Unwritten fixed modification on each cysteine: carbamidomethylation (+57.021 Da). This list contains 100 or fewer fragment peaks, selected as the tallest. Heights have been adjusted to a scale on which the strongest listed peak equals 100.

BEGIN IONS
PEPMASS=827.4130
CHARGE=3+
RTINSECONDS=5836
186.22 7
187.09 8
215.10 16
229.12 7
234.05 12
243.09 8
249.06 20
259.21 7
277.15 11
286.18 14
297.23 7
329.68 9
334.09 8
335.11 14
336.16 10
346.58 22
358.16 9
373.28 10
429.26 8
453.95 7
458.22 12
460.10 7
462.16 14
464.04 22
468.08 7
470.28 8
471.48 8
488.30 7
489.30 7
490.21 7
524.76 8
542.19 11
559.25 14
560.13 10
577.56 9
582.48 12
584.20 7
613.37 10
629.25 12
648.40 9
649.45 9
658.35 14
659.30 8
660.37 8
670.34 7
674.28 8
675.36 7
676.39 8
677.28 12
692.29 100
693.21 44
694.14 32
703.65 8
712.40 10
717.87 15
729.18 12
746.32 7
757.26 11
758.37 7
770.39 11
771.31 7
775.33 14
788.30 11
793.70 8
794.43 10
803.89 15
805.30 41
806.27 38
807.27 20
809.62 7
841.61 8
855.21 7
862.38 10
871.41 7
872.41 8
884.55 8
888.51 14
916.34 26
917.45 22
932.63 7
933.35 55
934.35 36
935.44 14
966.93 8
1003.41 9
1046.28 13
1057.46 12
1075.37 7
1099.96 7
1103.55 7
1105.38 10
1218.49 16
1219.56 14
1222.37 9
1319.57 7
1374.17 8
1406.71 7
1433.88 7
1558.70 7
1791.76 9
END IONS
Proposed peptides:
1) FEGGVSVVLDASTN(deam)GIQLPMETSK (very strong, 99%)
Modifications: deamidation on N14
Calculated mass: 2479.2152 Da
Mass error: +0.8 ppm
Cleavages seen: 18 of 23
Neutral mass: 2479.217 Da
Stretches of unproven order: F1-E2, G4-V5, S6-V7, P19-M20, S23-K24
Explained peaks:
234.05 y2
249.06 a2
277.15 b2
334.09 b3
335.11 y3
346.58 y6++
462.16 a5
464.04 y4
490.21 b5
559.25 b6-H2O
660.37 y12++
674.28 y6-H2O
676.39 b7
692.29 y6
693.21 y6 iso1
703.65 y13++
717.87 b15++
757.26 b8-H2O
775.33 b8
805.30 y7
888.51 b9
916.34 y8-NH3
933.35 y8
934.35 y8 iso1
1003.41 b10
1103.55 y10
1218.49 y11
1219.56 y11 iso1
1319.57 y12
1406.71 y13

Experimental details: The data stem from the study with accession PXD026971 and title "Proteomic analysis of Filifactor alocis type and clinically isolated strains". The analysed material came from Filifactor alocis. Recorded for this sample: material: cells; medium: fastidious anaerobe agar; time: 3 days; extract: tryptic digest (PreOmics iST). The sample was digested using trypsin. Spectra from Orbitrap Fusion, fragmentation method HCD. Fragments were measured at unit resolution, so match them within 0.5 m/z.